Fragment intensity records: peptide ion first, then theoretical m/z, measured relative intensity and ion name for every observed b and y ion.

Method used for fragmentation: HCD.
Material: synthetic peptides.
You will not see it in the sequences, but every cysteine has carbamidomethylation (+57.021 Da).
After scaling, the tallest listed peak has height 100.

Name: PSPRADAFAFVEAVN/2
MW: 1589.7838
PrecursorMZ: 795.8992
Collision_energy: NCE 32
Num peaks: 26
133.061 25 y1
185.092 6 b2
232.129 21 y2
282.145 3 b3
303.166 4 y3
421.711 6 b8²⁺
432.209 4 y4
438.246 2 b4
457.230 52 b9²⁺
509.283 1 b5
530.764 100 b10²⁺
531.277 35 y5
580.298 47 b11²⁺
624.310 10 b6
644.820 68 b12²⁺
680.338 20 b13²⁺
695.347 8 b7
842.416 14 b8
896.451 1 y8
913.453 57 b9
1060.521 65 b10
1159.589 19 b11
1288.632 20 b12
1359.669 19 b13
1406.706 1 y13
1458.738 1 b14

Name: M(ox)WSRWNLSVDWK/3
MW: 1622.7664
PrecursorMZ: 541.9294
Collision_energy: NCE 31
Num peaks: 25
147.113 23 y1
289.131 2 b4²⁺
333.192 100 y2
334.122 7 b2
374.205 1 y6²⁺
382.171 2 b5²⁺
439.192 12 b6²⁺
448.219 15 y3
495.734 4 b7²⁺
524.267 2 y8²⁺
539.250 2 b8²⁺
547.287 13 y4
577.255 4 b4
602.317 5 y9²⁺
634.320 30 y5
645.833 46 y10²⁺
738.873 21 y11²⁺
747.404 7 y6
763.334 2 b5
861.446 3 y7
877.377 12 b6
990.461 3 b7
1047.526 2 y8
1077.493 2 b8
1291.589 1 b10

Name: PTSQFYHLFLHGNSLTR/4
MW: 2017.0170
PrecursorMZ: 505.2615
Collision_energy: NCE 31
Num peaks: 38
175.119 12 y1
199.108 21 b2
276.167 11 y2
389.251 11 y3
392.707 53 y7²⁺
414.198 15 b4
431.198 19 b7²⁺
432.239 22 y11³⁺
449.249 16 y8²⁺
457.900 12 b11³⁺
476.283 27 y4
476.907 8 b12³⁺
486.593 9 y12³⁺
487.740 20 b8²⁺
514.921 8 b13³⁺
522.783 23 y9²⁺
535.616 12 y13³⁺
543.932 3 b14³⁺
561.267 37 b5
561.274 37 b9²⁺
578.302 16 y14³⁺
579.325 50 y10²⁺
590.326 31 y5
607.313 70 y15³⁺
617.816 11 b10²⁺
640.995 86 y16³⁺
647.347 100 y6
647.854 54 y11²⁺
724.330 9 b6
729.386 31 y12²⁺
784.406 27 y7
802.920 47 y13²⁺
861.389 4 b7
866.950 9 y14²⁺
897.490 11 y8
910.466 3 y15²⁺
1044.558 15 y9
1157.643 4 y10

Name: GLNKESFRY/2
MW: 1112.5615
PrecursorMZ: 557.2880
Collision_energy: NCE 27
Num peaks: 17
171.113 22 b2
182.081 12 y1
285.156 13 b3
338.182 5 y2
413.251 6 b4
415.214 20 y6²⁺
466.751 21 b8²⁺
472.235 100 y7²⁺
485.251 9 y3
528.777 14 y8²⁺
542.293 14 b5
572.283 58 y4
629.325 3 b6
701.325 86 y5
776.394 1 b7
829.420 31 y6
943.463 26 y7

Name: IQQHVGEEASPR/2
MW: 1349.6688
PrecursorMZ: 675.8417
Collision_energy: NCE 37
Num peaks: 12
242.150 28 b2
272.172 11 y2
359.204 13 y3
370.208 15 b3
430.241 28 y4
491.241 36 y9²⁺
507.267 13 b4
559.283 12 y5
745.348 100 y7
844.416 80 y8
981.475 63 y9
1109.533 38 y10

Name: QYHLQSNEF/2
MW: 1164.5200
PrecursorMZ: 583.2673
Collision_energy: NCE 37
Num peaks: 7
166.086 100 y1
429.188 74 b3
542.272 41 b4
670.331 20 b5
757.363 9 b6
871.406 7 b7
1000.448 6 b8

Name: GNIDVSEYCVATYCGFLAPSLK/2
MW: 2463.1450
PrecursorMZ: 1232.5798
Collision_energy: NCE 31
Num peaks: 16
147.113 4 y1
172.072 19 b2
285.156 11 b3
347.229 8 y3
400.183 12 b4
444.282 100 y4
499.251 13 b5
515.319 34 y5
628.403 15 y6
832.493 7 y8
992.523 14 y9
1155.587 17 y10
1256.634 16 y11
1327.672 20 y12
1426.740 10 y13
1965.908 8 y17

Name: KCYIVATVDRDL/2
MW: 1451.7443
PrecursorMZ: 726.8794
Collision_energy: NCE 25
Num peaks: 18
289.133 33 b2
403.230 16 y3
452.196 11 b3
518.257 9 y4
565.280 28 b4
603.819 8 b10²⁺
617.325 10 y5
661.332 30 b11²⁺
662.832 12 y11²⁺
664.349 30 b5
718.373 100 y6
735.386 11 b6
789.410 77 y7
888.479 71 y8
1001.563 40 y9
1050.529 11 b9
1164.626 46 y10
1324.657 44 y11

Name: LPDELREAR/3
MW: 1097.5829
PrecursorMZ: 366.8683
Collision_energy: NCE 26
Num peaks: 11
175.119 2 y1
211.144 1 b2
246.156 5 y2
266.154 1 y4²⁺
322.696 6 y5²⁺
375.199 1 y3
387.217 11 y6²⁺
427.224 1 b7²⁺
444.730 19 y7²⁺
455.214 1 b4
493.257 100 y8²⁺

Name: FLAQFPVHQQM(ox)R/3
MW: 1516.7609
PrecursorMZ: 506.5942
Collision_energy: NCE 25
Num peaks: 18
175.119 1 y1
261.160 17 b2
322.154 1 y2
332.197 2 b3
358.169 2 y5²⁺
407.703 1 y6²⁺
450.213 1 y3
456.229 14 y7²⁺
460.255 1 b4
529.764 21 y8²⁺
578.271 3 y4
593.793 9 y9²⁺
629.311 100 y10²⁺
685.854 16 y11²⁺
715.330 3 y5
814.399 1 y6
911.452 8 y7
1058.520 2 y8

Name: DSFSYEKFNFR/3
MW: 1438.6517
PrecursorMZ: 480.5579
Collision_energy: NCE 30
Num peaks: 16
175.119 6 y1
203.066 16 b2
322.187 6 y2
350.135 1 b3
356.200 10 y5²⁺
420.722 11 y6²⁺
436.230 17 y3
502.253 39 y7²⁺
545.769 100 y8²⁺
583.299 46 y4
619.304 54 y9²⁺
662.820 7 y10²⁺
711.394 35 y5
840.436 31 y6
1003.500 10 y7
1090.532 4 y8